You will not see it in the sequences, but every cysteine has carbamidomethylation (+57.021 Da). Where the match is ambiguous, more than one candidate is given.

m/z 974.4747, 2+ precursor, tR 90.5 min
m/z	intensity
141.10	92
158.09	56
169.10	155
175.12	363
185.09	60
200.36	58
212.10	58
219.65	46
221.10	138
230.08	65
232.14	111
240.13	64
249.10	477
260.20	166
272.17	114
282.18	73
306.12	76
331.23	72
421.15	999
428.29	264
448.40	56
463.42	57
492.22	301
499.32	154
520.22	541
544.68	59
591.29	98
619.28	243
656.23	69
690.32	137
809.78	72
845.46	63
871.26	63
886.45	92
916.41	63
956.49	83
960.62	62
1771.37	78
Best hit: [Gln->pyro-Glu]-QHGDVVAVTGDGTNDAPALK (confident)
Mods: cyclisation to pyroglutamate on the N-terminus
Monoisotopic mass: 1946.9334 Da
Mass error: +0.8 ppm
Share of listed intensity explained: 73%
Cleavages seen: 11 of 19
Protein: Calcium-transporting ATPase (CHLRE_12g505350v5, A0A2K3D2Z5)
Species: Chlamydomonas reinhardtii
Annotation:
y2 260.20
y3 331.23
y4 428.29
y5 499.32
y9 886.45
b2 249.10
b3 306.12
b4 421.15
b5 520.22
b6 619.28
b7 690.32
a2 221.10
a5 492.22
a6 591.29
AP-CO internal 141.10
AP internal 169.10
ND internal 230.08
APA internal 240.13
PAL internal 282.18

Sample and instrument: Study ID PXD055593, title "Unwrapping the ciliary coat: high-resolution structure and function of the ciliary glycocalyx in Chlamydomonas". Species: Chlamydomonas reinhardtii. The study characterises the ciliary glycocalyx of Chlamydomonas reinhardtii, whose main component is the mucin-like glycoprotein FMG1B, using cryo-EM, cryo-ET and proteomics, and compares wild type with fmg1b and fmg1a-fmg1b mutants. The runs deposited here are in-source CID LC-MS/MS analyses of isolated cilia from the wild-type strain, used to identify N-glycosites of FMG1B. Recorded for this sample: strain: M32; genotype: wild type; material: isolated cilia. Digestion of the proteins employed trypsin. Acquired on Q Exactive HF with HCD.